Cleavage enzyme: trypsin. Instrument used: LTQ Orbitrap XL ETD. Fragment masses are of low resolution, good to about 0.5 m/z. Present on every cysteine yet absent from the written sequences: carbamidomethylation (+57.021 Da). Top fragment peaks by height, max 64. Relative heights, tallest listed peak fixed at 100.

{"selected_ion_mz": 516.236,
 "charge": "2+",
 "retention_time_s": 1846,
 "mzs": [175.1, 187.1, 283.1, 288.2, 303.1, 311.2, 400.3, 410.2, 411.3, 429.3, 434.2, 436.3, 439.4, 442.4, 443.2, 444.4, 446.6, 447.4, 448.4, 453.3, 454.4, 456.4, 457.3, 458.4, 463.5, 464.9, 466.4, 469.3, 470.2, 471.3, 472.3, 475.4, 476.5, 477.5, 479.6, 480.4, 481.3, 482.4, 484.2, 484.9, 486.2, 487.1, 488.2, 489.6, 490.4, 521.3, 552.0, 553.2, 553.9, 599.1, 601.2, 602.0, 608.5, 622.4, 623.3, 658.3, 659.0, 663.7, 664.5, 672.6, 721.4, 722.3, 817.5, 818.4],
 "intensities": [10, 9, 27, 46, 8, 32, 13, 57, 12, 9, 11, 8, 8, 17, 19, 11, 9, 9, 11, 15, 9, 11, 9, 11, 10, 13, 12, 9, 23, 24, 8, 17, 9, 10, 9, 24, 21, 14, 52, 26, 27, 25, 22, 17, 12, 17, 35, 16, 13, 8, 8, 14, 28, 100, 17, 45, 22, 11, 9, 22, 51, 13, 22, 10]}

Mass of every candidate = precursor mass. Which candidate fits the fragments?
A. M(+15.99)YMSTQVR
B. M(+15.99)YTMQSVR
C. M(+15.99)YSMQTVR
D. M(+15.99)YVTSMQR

M(+15.99)YVTSMQR, listed as D. Number of matched b and y ions: 4 for A, 5 for B, 4 for C and 9 for D.

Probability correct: 99%
Fragment assignments:
y5: 622.4
b3: 410.2
y6: 721.4
b2: 311.2
a2: 283.1
y5 iso1: 623.3
y4: 521.3
y6 iso1: 722.3
b3 iso1: 411.3
y3: 434.2
y1: 175.1
y2: 303.1